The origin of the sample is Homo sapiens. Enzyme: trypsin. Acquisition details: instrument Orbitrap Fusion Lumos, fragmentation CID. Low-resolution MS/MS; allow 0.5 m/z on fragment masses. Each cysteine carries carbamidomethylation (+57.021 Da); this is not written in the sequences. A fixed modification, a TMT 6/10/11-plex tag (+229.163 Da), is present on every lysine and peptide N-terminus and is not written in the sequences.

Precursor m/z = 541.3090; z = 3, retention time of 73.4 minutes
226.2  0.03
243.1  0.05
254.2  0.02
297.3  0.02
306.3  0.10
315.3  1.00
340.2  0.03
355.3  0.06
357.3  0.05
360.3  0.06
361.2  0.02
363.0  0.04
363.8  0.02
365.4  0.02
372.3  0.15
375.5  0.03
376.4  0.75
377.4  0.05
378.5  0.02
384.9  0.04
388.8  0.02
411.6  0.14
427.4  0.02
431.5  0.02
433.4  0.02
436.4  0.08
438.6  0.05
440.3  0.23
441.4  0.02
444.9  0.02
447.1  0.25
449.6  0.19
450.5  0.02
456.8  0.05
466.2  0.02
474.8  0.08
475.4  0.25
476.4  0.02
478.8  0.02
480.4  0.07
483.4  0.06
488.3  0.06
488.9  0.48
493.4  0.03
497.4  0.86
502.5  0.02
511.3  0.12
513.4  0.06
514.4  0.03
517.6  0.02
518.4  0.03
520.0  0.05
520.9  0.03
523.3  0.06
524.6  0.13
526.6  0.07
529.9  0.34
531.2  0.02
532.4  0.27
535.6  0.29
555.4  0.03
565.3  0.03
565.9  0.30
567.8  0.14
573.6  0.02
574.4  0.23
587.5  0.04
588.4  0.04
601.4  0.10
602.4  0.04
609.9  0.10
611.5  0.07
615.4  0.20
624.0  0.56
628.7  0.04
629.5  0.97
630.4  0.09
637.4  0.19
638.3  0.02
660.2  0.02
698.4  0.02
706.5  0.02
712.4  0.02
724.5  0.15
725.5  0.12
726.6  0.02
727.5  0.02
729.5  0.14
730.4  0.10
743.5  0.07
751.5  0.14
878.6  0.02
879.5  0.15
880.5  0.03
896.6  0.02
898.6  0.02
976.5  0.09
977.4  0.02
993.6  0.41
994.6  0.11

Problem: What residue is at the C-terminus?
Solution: Lysine (K)

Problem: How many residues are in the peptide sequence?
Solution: Peptide length = 10 residues.

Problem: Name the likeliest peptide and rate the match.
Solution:
1) YMINQNPGVK, probability 99%

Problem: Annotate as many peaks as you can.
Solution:
ion	m/z
y4++	315.3
y4	629.5
b6++	497.4
y1	376.4
b9++	624.0
b6	993.6
precursor-H2O+++	535.6
y3	532.4
y2	475.4
b8++	574.4
b5++	440.3
y9++	615.4
b3	637.4
y5++	372.3
b5	879.5
b4	751.5
b6 isotope	994.6
y4 isotope	630.4
b6-NH3	976.5
y6++	436.4
y5	743.5
y4-H2O	611.5
y1 isotope	377.4
y7++	493.4
b5 isotope	880.5
y2 isotope	476.4
b3 isotope	638.3
b6-NH3 isotope	977.4

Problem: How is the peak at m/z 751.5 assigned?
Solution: The signal at m/z 751.5 corresponds to b4, namely the first 4 residues (YMIN), charge 1+.

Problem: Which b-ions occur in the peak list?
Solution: b3, b4, b5, b6, b8 and b9.